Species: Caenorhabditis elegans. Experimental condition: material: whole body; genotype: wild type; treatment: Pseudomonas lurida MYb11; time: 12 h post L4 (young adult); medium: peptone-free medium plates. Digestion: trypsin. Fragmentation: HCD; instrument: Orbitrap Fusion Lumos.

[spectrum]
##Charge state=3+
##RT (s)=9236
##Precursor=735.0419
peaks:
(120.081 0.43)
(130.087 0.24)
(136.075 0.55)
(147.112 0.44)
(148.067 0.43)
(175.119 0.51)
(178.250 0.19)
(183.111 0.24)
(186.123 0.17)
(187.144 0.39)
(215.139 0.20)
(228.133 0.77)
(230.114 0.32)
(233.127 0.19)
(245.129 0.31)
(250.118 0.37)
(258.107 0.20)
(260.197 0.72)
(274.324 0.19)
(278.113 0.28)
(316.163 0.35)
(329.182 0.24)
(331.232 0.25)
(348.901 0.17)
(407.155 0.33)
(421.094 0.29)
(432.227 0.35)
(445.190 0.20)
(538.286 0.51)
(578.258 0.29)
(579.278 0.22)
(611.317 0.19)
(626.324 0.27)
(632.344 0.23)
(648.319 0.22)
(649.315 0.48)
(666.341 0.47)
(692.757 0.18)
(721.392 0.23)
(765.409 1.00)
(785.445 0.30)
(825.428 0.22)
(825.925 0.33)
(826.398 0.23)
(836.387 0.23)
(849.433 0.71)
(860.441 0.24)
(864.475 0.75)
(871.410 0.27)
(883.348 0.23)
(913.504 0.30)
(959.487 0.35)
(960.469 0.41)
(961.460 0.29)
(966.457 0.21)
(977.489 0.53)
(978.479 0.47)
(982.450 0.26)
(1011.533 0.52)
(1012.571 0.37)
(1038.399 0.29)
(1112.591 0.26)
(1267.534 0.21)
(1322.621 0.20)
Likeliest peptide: LNTPFAFDANTFVVQYDIK
Chance of being right: 0.99
PTMs: none
Elemental formula: C104H151N23O30
Error: +1.9 ppm
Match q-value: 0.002
Organism: Caenorhabditis elegans
Residues whose order the peaks leave open: L1-N2, P4-N10, Y16-D17
Matched peaks: {"immonium F": 120.081, "y_1-NH3": 130.087, "immonium Y": 136.075, "y_1": 147.112, "b_2": 228.133, "y_2": 260.197, "internal-PFA": 316.163, "b_3": 329.182, "internal-QYD": 407.155, "y_4": 538.286, "internal-PFAFD": 578.258, "b_6-H2O": 626.324, "y_5-NH3": 649.315, "y_5": 666.341, "y_6": 765.409, "y_7": 864.475, "y_8": 1011.533, "y_9": 1112.591, "b_12-NH3": 1322.621}
Probably mixed in: SDLEM[Oxidation]QYETLQEELM[Oxidation]ALK/3 at m/z 735.01, with y_3 331.232, b_4 445.190, y_7 849.433, b_7 883.348, y_8 977.489